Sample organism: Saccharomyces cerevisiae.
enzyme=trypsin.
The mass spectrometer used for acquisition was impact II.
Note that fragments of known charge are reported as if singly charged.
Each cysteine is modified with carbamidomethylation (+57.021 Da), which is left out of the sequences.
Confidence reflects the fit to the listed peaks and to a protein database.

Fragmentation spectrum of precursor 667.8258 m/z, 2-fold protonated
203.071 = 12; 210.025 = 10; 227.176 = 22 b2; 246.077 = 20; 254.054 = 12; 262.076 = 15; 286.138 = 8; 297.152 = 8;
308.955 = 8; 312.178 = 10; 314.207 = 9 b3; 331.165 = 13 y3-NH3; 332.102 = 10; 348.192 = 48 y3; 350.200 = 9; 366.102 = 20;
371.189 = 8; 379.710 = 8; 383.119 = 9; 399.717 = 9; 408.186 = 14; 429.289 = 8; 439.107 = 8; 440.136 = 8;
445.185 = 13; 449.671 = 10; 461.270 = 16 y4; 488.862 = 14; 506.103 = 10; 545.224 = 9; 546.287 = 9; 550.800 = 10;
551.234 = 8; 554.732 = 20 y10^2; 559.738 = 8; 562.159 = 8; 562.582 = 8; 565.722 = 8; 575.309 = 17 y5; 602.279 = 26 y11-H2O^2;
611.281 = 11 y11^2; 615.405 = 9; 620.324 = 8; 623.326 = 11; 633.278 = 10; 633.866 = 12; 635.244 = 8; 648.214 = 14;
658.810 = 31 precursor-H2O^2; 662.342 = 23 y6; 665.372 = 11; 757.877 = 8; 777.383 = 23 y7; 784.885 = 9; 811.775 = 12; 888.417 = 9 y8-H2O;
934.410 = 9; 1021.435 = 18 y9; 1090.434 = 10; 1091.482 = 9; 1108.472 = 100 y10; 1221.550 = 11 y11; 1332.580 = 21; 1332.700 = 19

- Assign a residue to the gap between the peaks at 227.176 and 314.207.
  The distance between the peaks is 87.031, which fits the residue mass of serine (S), 87.032.

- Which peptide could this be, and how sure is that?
  - ILSDEDSNINSK [very strong]